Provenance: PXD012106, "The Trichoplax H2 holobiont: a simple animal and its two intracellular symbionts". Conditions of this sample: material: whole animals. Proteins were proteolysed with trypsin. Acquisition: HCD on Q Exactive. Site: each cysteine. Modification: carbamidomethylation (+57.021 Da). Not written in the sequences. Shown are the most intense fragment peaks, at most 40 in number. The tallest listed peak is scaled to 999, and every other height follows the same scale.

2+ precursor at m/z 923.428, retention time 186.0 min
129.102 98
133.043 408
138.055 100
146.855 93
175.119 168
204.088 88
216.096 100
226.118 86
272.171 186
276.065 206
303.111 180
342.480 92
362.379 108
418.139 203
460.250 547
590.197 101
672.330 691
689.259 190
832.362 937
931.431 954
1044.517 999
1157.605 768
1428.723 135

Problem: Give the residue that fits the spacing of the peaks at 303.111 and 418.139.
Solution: Difference 115.028, in line with aspartate (D) (residue mass 115.027).

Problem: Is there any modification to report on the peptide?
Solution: Yes. Modification list: deamidation on N5.

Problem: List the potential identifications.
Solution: AACDN(deam)GVIIVCPDTSPR
Est. probability: 95%

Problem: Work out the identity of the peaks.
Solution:
immonium C(cam) 133.043
y1 175.119
y2 272.171
int CD 276.065
b3 303.111
b4 418.139
y4 460.250
b6 590.197
y6 672.330
b7 689.259
y7 832.362
y8 931.431
y9 1044.517
y10 1157.605
y13 1428.723

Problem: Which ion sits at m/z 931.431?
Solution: The ion y8 accounts for m/z 931.431: the last 8 residues (VCPDTSPR), charge 1+.

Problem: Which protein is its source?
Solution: S-formylglutathione hydrolase (TRIADDRAFT_20067, B3RKR2, Trichoplax adhaerens), residues 72 to 88.

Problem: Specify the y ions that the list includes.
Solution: y1, y2, y4, y6, y7, y8, y9, y10 and y13.